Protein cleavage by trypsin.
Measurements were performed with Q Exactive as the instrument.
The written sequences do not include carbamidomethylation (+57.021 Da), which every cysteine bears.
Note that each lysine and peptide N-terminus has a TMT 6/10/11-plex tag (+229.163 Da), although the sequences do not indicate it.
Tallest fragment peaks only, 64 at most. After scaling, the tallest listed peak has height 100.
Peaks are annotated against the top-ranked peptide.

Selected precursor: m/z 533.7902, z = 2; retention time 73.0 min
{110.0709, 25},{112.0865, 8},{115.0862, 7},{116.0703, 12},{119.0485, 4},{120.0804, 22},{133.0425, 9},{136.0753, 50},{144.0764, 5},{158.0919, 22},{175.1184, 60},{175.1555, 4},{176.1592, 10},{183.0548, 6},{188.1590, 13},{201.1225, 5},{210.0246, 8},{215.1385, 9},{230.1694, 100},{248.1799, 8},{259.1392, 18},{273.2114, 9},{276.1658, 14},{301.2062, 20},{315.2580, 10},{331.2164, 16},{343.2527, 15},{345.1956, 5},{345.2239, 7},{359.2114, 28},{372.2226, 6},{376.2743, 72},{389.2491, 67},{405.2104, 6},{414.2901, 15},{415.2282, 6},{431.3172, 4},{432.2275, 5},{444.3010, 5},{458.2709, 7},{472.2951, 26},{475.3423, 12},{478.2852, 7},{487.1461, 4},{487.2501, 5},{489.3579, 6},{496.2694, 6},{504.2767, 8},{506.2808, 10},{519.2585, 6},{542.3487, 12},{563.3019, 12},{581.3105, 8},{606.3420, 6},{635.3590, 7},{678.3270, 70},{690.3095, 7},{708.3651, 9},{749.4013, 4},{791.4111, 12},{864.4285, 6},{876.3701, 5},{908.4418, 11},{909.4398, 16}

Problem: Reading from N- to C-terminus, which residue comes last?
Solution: R, arginine.

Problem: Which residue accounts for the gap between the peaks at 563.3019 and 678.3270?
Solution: The gap comes to 115.0251. The residue that fits is asparagine (N) with deamidation, residue mass 115.0269.

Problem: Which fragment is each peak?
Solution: y1 +R 175.1184, y2 +T 276.1658, y3 +L 389.2491, y4 +N[Deamidated] 504.2767, y6 +FG 708.3651, b1 +E 359.2114, b2 +F 506.2808, b3 +G 563.3019, b4 +N[Deamidated] 678.3270, b5 +L 791.4111, y1-NH3 158.0919, y2-NH3 259.1392, y3-NH3 372.2226, y4-NH3 487.2501, a1 331.2164, a2 478.2852, R-NH3 immonium 112.0865, F immonium 120.0804, intact tag 230.1694

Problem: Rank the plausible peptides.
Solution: EFGN[Deamidated]LTR
Probability: 0.99
Competing matches: none close

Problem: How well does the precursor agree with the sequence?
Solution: The calculated value is m/z 533.7902, and the resulting error is +0.1 ppm.